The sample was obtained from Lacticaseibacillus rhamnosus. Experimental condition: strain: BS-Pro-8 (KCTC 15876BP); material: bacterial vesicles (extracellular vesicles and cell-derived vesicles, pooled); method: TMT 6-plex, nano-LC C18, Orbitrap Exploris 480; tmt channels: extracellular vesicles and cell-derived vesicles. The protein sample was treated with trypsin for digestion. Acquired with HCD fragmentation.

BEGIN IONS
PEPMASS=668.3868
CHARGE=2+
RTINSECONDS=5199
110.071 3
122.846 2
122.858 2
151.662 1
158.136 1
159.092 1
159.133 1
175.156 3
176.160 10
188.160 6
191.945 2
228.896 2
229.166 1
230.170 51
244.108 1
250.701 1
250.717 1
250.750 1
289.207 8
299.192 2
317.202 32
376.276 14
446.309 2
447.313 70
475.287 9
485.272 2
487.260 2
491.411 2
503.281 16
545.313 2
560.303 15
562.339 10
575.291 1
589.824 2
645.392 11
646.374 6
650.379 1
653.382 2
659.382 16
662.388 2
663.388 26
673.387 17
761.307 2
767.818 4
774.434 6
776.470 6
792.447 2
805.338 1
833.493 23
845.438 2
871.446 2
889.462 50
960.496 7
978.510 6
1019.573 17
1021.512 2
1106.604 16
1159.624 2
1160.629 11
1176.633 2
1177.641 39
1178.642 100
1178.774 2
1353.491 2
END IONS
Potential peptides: {"[TMT6plex]-SWGITDAK[TMT6plex]": "99%"}
Modified residues: a TMT 6/10/11-plex tag on the N-terminus and a TMT 6/10/11-plex tag on K8; Formula: C55[13C]8H100N12[15N]2O17; Precursor error: -0.7 ppm; Explained intensity: 62%; Bond coverage: 7 of 7; Precursor neutral mass: 1334.759 Da; Stretches of unproven order: none
Peaks accounted for: 447.313 (y2+); 230.170 (cleaved tag); 889.462 (b6+); 317.202 (b1+); 663.388 (y4+); 833.493 (y6+); 673.387 (b4+); 1019.573 (y7+); 659.382 (precursor-H2O++); 503.281 (b2+); 560.303 (b3+); 376.276 (y1+); 645.392 (a4+); 562.339 (y3+); 475.287 (a2+); 289.207 (a1+); 960.496 (b7+); 774.434 (b5+); 776.470 (y5+); 871.446 (b6-H2O+); 485.272 (b2-H2O+); 545.313 (y3-NH3+); 244.108 (WG internal); 159.092 (imm(W))